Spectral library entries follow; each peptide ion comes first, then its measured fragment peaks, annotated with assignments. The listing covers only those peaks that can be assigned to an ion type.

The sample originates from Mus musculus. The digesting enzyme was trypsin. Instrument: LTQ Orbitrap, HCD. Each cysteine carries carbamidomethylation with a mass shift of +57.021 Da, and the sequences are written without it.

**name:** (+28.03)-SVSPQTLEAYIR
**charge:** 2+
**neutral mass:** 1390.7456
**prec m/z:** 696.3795
m/z	int	ion
136.075	24	immonium Y
158.091	10	y1-NH3
175.119	70	y1
187.144	67	a2
198.122	9	int. PQ-CO
215.139	44	b2
226.118	28	int. PQ
288.202	13	y2
302.171	30	b3
309.154	9	int. PQT-H2O
327.164	11	int. PQT
522.304	36	y4
651.346	27	y5
764.429	23	y6
865.482	46	y7
976.505	13	y8-NH3
993.539	18	y8
1090.590	95	y9
1177.620	100	y10
1276.691	90	y11
$$$$
Confidence: 0.90

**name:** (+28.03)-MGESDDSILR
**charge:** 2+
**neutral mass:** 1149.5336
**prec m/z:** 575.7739
m/z	int	ion
132.084	85	a1
158.091	2	y1-NH3
175.119	13	y1
217.099	2	b2
271.176	3	y2-NH3
288.202	2	y2
318.090	1	int. SDD
488.319	18	y4
603.345	11	y5
718.376	2	y6
805.403	8	y7
934.448	3	y8
973.457	4	y9-H2O
991.469	100	y9
$$$$
Confidence: 0.90

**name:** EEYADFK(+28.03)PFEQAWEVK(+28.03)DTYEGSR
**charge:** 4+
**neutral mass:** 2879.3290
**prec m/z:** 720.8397
m/z	int	ion
120.080	6	immonium F
136.076	100	immonium Y
159.092	15	immonium W
175.119	15	y1
207.113	10	int. YA-CO
231.097	24	a2
235.108	6	int. YA
241.082	16	b2-H2O
245.128	9	y2-NH3
259.093	15	b2
319.173	17	y3
350.136	10	int. YAD
374.169	7	int. PFE
404.144	16	b3-H2O
419.228	9	int. DFK(+28.03)
490.268	10	int. ADFK(+28.03)
492.243	8	y8++
541.777	47	y9++
606.298	8	y10++
699.340	22	y11++
709.360	9	y17+++
712.327	29	y6
734.859	15	y12++
758.381	53	y18+++
790.374	8	y13-NH3++
796.719	13	y19+++
798.894	10	y13++
820.411	13	y20+++
827.352	22	y7
854.403	6	y14-H2O++
863.413	13	y14++
874.758	12	y21+++
893.413	6	b7-H2O
936.939	10	y15++
976.464	6	y16-H2O++
976.958	13	y16-NH3++
983.482	19	y8
985.471	70	y16++
1082.546	14	y9
1211.585	13	y10
1397.656	10	y11
$$$$
Confidence: 0.85